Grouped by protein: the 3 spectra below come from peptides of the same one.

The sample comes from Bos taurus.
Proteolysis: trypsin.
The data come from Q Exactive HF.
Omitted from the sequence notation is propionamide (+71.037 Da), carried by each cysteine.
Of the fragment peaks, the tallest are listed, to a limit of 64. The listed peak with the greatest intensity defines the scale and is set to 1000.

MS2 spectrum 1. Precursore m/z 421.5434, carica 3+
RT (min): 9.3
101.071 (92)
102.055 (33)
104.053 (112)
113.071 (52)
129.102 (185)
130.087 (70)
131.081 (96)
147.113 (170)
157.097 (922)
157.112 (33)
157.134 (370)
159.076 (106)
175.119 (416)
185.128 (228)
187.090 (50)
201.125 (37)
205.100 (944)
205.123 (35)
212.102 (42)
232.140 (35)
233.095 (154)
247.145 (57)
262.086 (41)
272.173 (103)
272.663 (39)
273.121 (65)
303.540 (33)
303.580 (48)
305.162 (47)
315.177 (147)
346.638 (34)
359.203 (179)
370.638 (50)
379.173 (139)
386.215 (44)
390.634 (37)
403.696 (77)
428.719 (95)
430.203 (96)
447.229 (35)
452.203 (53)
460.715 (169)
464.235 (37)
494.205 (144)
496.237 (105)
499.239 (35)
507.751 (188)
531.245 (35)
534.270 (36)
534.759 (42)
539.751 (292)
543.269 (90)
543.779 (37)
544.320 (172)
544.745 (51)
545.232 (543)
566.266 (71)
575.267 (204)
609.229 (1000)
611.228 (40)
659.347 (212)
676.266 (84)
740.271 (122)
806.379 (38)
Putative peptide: IASANM(ox)DGKSPR (near certain, 99%)
Marked peaks: 104.053 immonium M | 157.134 a2 | 175.119 y1 | 185.128 b2 | 272.173 y2 | 272.663 y5^2+ | 273.121 SAN internal | 359.203 y3 | 403.696 y7^2+ | 428.719 y8-CH4SO^2+ | 452.203 y8-NH3^2+ | 460.715 y8^2+ | 496.237 b10^2+ | 507.751 y10-CH4SO^2+ | 531.245 y10-NH3^2+ | 539.751 y10^2+ | 543.269 y11-CH4SO^2+ | 544.320 y5 | 566.266 y11-H2O^2+ | 575.267 y11^2+ | 659.347 y6 | 806.379 y7
Apparently also in the isolation window: TMDDM(ox)GR (2+), giving 232.140 y2 | 233.095 b2 | 379.173 y3 | 494.205 y4 | 609.229 y5 | 740.271 y6

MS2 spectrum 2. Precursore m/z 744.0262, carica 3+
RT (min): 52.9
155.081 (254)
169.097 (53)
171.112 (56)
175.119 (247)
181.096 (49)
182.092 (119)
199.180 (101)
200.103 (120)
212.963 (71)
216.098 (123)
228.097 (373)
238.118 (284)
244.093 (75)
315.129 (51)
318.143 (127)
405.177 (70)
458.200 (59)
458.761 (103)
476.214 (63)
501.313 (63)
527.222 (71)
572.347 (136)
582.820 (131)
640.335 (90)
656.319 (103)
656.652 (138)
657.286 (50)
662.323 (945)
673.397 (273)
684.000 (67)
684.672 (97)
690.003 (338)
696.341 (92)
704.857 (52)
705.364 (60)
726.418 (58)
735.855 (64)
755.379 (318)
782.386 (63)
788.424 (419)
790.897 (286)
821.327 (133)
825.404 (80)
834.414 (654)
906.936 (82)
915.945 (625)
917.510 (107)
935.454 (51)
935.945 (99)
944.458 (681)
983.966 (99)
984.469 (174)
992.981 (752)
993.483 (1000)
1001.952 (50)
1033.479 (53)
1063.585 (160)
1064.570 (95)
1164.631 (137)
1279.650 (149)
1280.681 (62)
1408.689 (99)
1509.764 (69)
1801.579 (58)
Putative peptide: GSTPGYSATEDTFKDTANLVR (near certain, 99%)
Marked peaks: 155.081 PG internal | 175.119 y1 | 228.097 b3-H2O | 318.143 PGY internal | 405.177 PGYS internal | 458.761 y8^2+ | 476.214 PGYSA internal | 501.313 y4 | 572.347 y5 | 582.820 y10^2+ | 640.335 y11^2+ | 662.323 y18^3+ | 673.397 y6 | 696.341 y12-NH3^2+ | 704.857 y12^2+ | 705.364 y12^2+ isotope | 755.379 y13^2+ | 782.386 y14-NH3^2+ | 788.424 y7 | 790.897 y14^2+ | 825.404 y15-H2O^2+ | 834.414 y15^2+ | 906.936 y16-H2O^2+ | 915.945 y16^2+ | 935.454 y17-H2O^2+ | 935.945 y17-NH3^2+ | 944.458 y17^2+ | 983.966 y18-H2O^2+ | 984.469 y18-NH3^2+ | 992.981 y18^2+ | 993.483 y18^2+ isotope | 1063.585 y9 | 1164.631 y10 | 1279.650 y11 | 1408.689 y12 | 1509.764 y13

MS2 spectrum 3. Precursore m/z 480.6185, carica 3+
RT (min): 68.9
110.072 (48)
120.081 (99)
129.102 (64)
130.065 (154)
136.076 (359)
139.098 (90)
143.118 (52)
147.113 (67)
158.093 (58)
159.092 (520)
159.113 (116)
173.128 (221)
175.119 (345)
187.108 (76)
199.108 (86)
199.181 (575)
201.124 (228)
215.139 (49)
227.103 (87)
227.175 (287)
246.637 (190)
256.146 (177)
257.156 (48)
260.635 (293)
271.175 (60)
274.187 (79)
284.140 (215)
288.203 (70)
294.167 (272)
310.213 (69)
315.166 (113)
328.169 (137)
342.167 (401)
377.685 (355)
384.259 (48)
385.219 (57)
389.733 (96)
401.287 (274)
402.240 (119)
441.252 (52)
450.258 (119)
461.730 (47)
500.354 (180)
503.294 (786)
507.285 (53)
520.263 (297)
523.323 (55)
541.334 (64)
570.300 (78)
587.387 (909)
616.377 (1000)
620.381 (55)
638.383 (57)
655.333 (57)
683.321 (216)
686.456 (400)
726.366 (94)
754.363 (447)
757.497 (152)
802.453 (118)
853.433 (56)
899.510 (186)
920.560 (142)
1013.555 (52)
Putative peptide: LLTVNPWLTQVR (near certain, 99%)
Marked peaks: 158.093 y1-NH3 | 159.092 immonium W | 175.119 y1 | 199.181 a2 | 227.175 b2 | 274.187 y2 | 310.213 b3-H2O | 315.166 TVN internal | 385.219 y3-NH3 | 441.252 y7-H2O^2+ | 450.258 y7^2+ | 503.294 y4 | 507.285 y8^2+ | 523.323 b5-H2O | 541.334 b5 | 616.377 y5 | 620.381 b6-H2O | 638.383 b6 | 802.453 y6 | 899.510 y7 | 1013.555 y8
Apparently also in the isolation window: RHPEYAVSVLLR (3+), giving 288.203 y2 | 294.167 b2 | 401.287 y3 | 500.354 y4 | 520.263 b4 | 587.387 y5 | 683.321 b5 | 686.456 y6 | 754.363 b6 | 757.497 y7 | 853.433 b7 | 920.560 y8

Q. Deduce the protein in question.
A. Low-density lipoprotein receptor-related protein 2 (LRP2, F1N6H1).